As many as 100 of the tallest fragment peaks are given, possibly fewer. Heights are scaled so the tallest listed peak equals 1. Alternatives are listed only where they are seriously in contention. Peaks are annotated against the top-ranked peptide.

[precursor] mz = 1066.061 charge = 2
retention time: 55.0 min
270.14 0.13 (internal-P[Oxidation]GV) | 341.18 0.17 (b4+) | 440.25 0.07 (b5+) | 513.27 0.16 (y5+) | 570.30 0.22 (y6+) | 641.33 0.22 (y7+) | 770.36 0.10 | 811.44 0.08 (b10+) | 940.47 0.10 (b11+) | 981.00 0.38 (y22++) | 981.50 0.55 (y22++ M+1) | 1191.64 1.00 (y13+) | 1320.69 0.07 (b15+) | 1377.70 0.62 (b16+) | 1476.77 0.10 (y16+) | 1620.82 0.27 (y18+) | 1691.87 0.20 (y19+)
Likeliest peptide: GIP[Oxidation]GVAGSVGEP[Oxidation]GPIGIAGPP[Oxidation]GAR [possible]
Neutral mass: 2130.107 Da

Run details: The protein sample was treated with trypsin for digestion. Tandem mass spectra were obtained on Q Exactive HF.